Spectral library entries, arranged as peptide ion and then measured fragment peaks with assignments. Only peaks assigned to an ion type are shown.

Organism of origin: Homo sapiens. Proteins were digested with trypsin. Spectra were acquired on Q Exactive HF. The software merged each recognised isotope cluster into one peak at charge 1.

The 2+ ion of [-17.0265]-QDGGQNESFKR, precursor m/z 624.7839
mz 175.1190 y 1000 ion y1,
mz 227.0658 y 262 ion b2,
mz 341.1113 y 316 ion b4,
mz 537.3123 y 674 ion y4,
mz 666.3531 y 580 ion y5,
mz 763.3649 y 305 ion y6-NH3,
mz 780.3929 y 650 ion y6
Match confidence: confident

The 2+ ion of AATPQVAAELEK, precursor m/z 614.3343
mz 147.1132 y 442 ion y1,
mz 226.1189 y 836 ion b3-H2O,
mz 242.1488 y 249 ion internal VAA,
mz 244.1298 y 230 ion b3,
mz 258.1448 y 185 ion y2-H2O,
mz 276.1567 y 158 ion y2,
mz 325.1873 y 291 ion internal PQV,
mz 389.2409 y 243 ion y3,
mz 484.2585 y 196 ion y9-NH3++,
mz 589.3137 y 319 ion y5,
mz 660.3550 y 939 ion y6,
mz 759.4239 y 1000 ion y7,
mz 870.4527 y 161 ion y8-NH3,
mz 887.4739 y 187 ion y8,
mz 984.5358 y 943 ion y9
Match confidence: confident